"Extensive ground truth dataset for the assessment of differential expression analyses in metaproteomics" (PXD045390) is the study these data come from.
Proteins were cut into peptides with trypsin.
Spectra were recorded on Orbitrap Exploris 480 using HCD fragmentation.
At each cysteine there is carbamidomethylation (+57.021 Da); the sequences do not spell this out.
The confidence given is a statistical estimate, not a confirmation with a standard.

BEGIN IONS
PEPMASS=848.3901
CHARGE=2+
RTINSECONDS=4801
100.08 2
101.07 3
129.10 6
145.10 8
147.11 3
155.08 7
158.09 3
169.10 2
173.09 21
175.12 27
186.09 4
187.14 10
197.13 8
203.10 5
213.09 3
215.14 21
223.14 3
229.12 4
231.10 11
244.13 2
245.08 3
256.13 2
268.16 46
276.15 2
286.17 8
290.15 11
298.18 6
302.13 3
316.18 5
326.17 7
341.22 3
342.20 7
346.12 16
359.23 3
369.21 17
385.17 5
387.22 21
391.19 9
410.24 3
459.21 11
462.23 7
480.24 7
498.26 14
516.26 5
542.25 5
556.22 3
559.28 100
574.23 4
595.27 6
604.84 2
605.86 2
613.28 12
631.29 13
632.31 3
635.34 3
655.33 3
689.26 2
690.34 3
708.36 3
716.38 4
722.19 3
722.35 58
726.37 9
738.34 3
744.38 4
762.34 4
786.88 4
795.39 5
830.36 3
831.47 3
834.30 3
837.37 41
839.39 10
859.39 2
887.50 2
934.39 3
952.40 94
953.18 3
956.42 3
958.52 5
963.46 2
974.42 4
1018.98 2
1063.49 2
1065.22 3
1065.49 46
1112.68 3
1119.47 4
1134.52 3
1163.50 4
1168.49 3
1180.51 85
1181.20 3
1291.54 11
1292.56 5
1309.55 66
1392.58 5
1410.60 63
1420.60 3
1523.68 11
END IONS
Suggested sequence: ATLTEDLDDYPATDR
ID confidence: 99%
PTMs: none; Calculated mass: 1694.7635 Da; Backbone bonds with an ion: 13 of 14; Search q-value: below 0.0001; Protein: Arginine catabolism protein (RL0291, Q1MMM1); Protein positions: 115-129; Order not fixed by the main ion series: A1-T2
Assignments:
145.10 → a2
155.08 → b2-18
158.09 → y1-17
169.10 → internal-PA
173.09 → b2
175.12 → y1
187.14 → internal-TL-28
197.13 → internal-TL-18
203.10 → internal-TE-28
213.09 → internal-TE-18
215.14 → internal-TL
229.12 → internal-DL
231.10 → internal-TE
245.08 → internal-ED
268.16 → b3-18
286.17 → b3
290.15 → y2
298.18 → internal-TLT-18
316.18 → internal-TLT
346.12 → internal-TED
359.23 → a4
369.21 → b4-18
385.17 → internal-PATD
387.22 → b4
391.19 → y3
462.23 → y4
498.26 → b5-18
516.26 → b5
542.25 → y5-17
559.28 → y5
613.28 → b6-18
631.29 → b6
716.38 → a7
722.35 → y6
726.37 → b7-18
744.38 → b7
762.34 → y13(2+)
837.37 → y7
839.39 → precursor-18(2+)
859.39 → b8
934.39 → y8-18
952.40 → y8
956.42 → b9-18
974.42 → b9
1065.49 → y9
1119.47 → b10-18
1163.50 → y10-17
1180.51 → y10
1291.54 → y11-18
1309.55 → y11
1392.58 → y12-18
1410.60 → y12
1523.68 → y13